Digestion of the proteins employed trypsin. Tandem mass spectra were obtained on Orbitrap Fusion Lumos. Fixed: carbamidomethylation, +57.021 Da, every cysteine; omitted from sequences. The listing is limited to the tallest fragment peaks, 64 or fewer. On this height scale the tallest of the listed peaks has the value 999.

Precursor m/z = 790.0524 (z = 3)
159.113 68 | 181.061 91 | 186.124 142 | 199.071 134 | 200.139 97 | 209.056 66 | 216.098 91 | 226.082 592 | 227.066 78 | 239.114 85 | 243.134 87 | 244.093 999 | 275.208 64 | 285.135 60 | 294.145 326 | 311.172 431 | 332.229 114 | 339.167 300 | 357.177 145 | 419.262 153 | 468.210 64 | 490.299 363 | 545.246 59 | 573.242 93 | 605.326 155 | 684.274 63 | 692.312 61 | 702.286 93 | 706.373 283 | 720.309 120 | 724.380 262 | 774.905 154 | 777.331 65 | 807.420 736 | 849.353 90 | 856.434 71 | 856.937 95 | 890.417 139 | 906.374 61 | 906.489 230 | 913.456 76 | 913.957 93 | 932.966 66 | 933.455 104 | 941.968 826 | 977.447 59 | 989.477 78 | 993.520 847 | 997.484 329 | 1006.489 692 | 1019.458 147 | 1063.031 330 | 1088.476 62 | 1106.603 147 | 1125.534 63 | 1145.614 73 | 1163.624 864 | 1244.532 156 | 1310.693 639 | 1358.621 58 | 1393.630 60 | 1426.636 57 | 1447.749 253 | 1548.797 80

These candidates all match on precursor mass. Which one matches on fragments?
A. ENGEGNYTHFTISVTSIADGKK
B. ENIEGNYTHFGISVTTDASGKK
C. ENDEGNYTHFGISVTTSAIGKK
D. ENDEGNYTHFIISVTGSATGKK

Which one? B, ENIEGNYTHFGISVTTDASGKK.

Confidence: 0.99
Peak annotations:
275.208 y2
332.229 y3
419.262 y4
490.299 y5
605.326 y6
706.373 y7
807.420 y8
906.489 y9
993.520 y10
1106.603 y11
1163.624 y12
1310.693 y13
1447.749 y14
724.380 y14++
1548.797 y15
774.905 y15++
856.434 y16++
913.456 y17++
941.968 y18++
1006.489 y19++
1063.031 y20++
244.093 b2
357.177 b3
1145.614 y12-H2O
932.966 y18-H2O++
933.455 y18-NH3++
997.484 y19-H2O++
226.082 b2-H2O
227.066 b2-NH3
339.167 b3-H2O
468.210 b4-H2O
1244.532 b11-H2O
216.098 a2
186.124 internal GK
239.114 internal TH
243.134 internal IE
285.135 internal HF
856.937 y16++ M+1
913.957 y17++ M+1